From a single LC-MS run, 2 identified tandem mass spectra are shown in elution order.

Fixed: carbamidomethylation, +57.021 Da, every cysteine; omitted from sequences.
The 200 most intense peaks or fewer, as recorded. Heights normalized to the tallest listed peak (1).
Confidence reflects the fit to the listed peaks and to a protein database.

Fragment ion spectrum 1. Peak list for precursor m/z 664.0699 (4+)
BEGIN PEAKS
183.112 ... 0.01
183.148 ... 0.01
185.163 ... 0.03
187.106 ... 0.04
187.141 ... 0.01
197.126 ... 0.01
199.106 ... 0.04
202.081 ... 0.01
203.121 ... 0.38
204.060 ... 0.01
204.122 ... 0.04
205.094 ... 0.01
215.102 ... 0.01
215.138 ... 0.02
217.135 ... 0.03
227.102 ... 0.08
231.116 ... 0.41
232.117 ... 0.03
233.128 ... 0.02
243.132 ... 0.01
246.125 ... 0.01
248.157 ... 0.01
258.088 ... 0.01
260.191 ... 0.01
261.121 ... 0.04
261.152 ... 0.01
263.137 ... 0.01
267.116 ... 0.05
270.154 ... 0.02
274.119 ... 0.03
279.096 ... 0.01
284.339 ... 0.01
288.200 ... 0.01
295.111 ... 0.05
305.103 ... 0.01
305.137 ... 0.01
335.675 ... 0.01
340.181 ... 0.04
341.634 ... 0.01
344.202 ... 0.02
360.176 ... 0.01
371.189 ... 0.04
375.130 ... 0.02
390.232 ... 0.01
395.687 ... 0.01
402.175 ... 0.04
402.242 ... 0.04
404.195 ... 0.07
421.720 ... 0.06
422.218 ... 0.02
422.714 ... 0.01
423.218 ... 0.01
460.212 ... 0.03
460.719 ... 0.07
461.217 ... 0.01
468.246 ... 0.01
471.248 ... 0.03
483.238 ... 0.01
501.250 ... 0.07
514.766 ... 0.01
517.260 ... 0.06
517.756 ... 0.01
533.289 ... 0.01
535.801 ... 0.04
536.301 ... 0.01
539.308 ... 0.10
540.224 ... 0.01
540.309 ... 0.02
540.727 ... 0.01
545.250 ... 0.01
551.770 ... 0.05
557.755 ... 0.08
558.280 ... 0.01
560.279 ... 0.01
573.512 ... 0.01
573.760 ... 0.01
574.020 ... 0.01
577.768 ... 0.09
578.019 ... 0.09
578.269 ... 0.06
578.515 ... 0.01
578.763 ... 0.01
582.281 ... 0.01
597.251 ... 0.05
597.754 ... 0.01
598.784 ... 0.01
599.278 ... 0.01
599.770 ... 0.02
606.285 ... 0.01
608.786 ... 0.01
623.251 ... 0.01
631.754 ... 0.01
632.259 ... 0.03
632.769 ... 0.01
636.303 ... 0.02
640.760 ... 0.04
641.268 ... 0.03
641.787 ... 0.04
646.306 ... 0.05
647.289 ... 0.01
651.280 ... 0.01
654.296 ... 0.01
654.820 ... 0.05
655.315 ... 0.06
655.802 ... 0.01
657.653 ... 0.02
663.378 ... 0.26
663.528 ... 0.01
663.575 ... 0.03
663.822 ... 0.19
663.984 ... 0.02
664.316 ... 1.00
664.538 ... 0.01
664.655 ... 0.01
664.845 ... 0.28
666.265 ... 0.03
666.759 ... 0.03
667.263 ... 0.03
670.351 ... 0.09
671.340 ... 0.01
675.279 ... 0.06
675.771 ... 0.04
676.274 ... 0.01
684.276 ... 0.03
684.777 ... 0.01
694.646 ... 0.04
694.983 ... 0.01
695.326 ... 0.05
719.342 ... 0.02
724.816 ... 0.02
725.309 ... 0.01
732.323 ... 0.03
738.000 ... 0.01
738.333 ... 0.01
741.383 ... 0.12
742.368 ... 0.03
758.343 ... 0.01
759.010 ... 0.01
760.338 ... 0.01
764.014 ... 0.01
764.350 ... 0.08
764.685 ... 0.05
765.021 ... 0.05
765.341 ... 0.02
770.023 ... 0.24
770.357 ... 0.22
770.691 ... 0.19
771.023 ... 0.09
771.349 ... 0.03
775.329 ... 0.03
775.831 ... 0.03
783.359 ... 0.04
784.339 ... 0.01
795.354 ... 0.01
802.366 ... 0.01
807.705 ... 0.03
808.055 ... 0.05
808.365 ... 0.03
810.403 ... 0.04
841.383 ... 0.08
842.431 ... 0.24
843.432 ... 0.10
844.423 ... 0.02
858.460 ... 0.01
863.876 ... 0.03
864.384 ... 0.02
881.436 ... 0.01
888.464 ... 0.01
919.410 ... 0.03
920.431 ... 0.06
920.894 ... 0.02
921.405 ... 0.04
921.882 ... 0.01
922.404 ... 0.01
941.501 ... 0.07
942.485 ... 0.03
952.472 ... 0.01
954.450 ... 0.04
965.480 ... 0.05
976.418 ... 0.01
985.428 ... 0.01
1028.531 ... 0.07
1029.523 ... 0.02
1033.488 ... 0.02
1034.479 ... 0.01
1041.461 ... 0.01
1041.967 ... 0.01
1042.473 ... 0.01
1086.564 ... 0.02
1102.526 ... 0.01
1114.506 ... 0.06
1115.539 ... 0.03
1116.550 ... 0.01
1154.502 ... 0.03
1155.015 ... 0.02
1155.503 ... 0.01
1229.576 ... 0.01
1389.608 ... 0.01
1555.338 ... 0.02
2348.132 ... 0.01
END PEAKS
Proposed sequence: VMLPEIQNHAECNSSVTAMHNLR at M+2 - 90%; or VMLPEIQN(+0.98)HAECNSSVTAMHNLR at M+1 - 10%
The extra dalton could be deamidation or an isotope peak.
Theoretical neutral mass: 2650.2414 Da
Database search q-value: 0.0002
Observed mass: 2652.250 Da (M+2 peak)
Order not fixed by the main ion series: V1-M2, P4-E5, I6-Q7, A10-E11, C12-N13, L22-R23
Fragment assignments (top candidate): 288.200 -> y2, 402.242 -> y3, 539.308 -> y4, 270.154 -> y4^2+, 670.351 -> y5, 335.675 -> y5^2+, 741.383 -> y6, 371.189 -> y6^2+, 842.431 -> y7, 421.720 -> y7^2+, 941.501 -> y8, 471.248 -> y8^2+, 1028.531 -> y9, 514.766 -> y9^2+, 558.280 -> y10^2+, 1389.608 -> y12, 695.326 -> y12^2+, 795.354 -> y14^2+, 863.876 -> y15^2+, 920.894 -> y16^2+, 694.646 -> y18^3+, 770.023 -> y20^3+, 577.768 -> y20^4+, 807.705 -> y21^3+, 231.116 -> b2, 344.202 -> b3, 976.418 -> y17-NH3^2+, 760.338 -> b13-NH3^2+, 203.121 -> a2, 187.106 -> SV internal, 199.106 -> PE-CO internal, 202.081 -> NS internal, 215.138 -> EI-CO internal, 227.102 -> PE internal, 243.132 -> EI internal, 468.246 -> PEIQ internal, 719.342 -> PEIQNH internal, 204.122 -> a2 isotope, 232.117 -> b2 isotope, 422.218 -> y7^2+ isotope, 540.309 -> y4 isotope, 578.019 -> y20^4+ isotope, 578.269 -> y20^4+ 2nd isotope, 578.515 -> y20^4+ 3rd isotope, 694.983 -> y18^3+ isotope, 770.357 -> y20^3+ isotope, 770.691 -> y20^3+ 2nd isotope, 771.023 -> y20^3+ 3rd isotope, 843.432 -> y7 isotope, 864.384 -> y15^2+ isotope

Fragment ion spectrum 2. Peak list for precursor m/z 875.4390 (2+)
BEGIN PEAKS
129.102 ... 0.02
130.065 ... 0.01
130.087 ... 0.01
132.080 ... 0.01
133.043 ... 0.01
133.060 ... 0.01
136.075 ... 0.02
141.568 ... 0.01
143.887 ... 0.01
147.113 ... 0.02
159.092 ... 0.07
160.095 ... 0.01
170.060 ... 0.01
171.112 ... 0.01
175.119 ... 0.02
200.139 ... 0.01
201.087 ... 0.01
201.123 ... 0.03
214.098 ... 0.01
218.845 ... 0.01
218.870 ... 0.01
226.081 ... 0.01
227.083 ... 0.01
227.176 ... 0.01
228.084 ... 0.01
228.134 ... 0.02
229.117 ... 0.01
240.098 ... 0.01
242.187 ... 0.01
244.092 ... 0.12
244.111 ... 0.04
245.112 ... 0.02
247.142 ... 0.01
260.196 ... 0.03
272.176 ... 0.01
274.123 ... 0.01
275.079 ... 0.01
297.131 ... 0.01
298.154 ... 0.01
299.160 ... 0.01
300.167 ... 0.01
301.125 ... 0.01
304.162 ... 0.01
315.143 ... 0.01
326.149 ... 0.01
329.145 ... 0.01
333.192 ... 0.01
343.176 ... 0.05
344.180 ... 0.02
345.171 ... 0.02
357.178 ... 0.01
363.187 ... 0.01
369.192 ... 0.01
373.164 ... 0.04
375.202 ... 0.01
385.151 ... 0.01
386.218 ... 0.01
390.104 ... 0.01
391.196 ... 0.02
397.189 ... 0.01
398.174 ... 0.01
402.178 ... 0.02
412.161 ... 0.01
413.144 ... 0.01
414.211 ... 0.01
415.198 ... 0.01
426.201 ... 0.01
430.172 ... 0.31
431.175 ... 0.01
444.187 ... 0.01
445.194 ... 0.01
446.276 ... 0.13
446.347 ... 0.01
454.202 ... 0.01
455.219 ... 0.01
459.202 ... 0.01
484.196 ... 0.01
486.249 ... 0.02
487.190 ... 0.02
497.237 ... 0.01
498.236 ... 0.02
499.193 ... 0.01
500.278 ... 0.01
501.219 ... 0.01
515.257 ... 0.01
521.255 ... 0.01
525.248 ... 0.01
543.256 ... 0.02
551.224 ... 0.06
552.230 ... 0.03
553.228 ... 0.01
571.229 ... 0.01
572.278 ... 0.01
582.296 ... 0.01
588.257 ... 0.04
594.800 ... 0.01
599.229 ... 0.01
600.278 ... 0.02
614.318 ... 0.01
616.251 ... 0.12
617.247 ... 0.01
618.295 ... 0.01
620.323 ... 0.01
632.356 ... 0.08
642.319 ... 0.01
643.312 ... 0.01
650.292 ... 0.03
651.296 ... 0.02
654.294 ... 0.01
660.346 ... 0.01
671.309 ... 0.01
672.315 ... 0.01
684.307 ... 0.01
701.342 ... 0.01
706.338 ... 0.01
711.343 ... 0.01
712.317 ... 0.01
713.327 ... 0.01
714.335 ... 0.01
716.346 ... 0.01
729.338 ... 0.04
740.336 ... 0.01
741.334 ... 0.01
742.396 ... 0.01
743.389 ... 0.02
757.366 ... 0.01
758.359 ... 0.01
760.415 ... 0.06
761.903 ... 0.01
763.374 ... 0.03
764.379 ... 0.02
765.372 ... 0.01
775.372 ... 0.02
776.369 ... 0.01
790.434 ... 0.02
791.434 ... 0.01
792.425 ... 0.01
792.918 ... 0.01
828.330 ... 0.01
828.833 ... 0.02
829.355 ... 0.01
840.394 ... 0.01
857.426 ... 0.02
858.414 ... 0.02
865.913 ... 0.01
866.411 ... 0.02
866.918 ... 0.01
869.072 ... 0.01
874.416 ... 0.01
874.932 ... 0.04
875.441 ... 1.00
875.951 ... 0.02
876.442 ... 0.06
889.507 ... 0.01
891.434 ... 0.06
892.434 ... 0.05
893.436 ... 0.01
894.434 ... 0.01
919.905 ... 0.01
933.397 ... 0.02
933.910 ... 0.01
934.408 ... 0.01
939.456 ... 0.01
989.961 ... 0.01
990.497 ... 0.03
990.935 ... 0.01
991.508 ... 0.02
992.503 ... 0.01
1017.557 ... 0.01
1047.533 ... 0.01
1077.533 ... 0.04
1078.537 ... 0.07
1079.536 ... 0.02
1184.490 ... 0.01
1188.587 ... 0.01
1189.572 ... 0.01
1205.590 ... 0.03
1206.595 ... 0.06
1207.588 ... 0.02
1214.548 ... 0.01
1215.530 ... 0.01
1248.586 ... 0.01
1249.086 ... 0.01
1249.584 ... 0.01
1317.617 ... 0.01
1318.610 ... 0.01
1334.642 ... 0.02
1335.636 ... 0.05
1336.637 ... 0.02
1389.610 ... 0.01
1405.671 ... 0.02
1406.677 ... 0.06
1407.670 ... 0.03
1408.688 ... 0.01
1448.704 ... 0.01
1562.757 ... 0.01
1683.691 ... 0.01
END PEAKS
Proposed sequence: WGVAEQSVQLVCSER at M+2 - 90%
Theoretical neutral mass: 1746.8359 Da
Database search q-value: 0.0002
Observed mass: 1748.863 Da (M+2 peak)
Order not fixed by the main ion series: W1-G2
Fragment assignments: 175.119 -> y1, 304.162 -> y2, 391.196 -> y3, 551.224 -> y4, 650.292 -> y5, 763.374 -> y6, 891.434 -> y7, 990.497 -> y8, 1077.533 -> y9, 1205.590 -> y10, 1334.642 -> y11, 1405.671 -> y12, 244.111 -> b2, 343.176 -> b3, 414.211 -> b4, 543.256 -> b5, 671.309 -> b6, 1317.617 -> y11-NH3, 525.248 -> b5-H2O, 654.294 -> b6-NH3, 740.336 -> b7-H2O, 840.394 -> b8-NH3, 386.218 -> a4, 515.257 -> a5, 865.913 -> precursor-NH3^2+, 228.134 -> GVA internal, 329.145 -> AEQ internal, 357.178 -> GVAE internal, 133.043 -> Imm-C(cam), 159.092 -> Imm-W, 160.095 -> Imm-W isotope, 344.180 -> b3 isotope, 552.230 -> y4 isotope, 553.228 -> y4 2nd isotope, 651.296 -> y5 isotope, 672.315 -> b6 isotope, 741.334 -> b7-H2O isotope, 764.379 -> y6 isotope, 866.411 -> precursor-NH3^2+ isotope, 866.918 -> precursor-NH3^2+ 2nd isotope, 892.434 -> y7 isotope, 893.436 -> y7 2nd isotope, 894.434 -> y7 3rd isotope, 991.508 -> y8 isotope, 992.503 -> y8 2nd isotope, 1078.537 -> y9 isotope, 1079.536 -> y9 2nd isotope, 1206.595 -> y10 isotope, 1318.610 -> y11-NH3 isotope, 1335.636 -> y11 isotope, 1336.637 -> y11 2nd isotope, 1406.677 -> y12 isotope, 1407.670 -> y12 2nd isotope

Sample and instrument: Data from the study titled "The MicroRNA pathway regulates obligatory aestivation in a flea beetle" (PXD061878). Organism(s): Psylliodes chrysocephalus. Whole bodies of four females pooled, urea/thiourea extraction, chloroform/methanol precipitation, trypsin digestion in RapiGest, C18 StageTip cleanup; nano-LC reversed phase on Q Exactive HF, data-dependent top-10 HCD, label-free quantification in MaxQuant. Peptides were produced with trypsin as the protease. Fragmentation was done with HCD.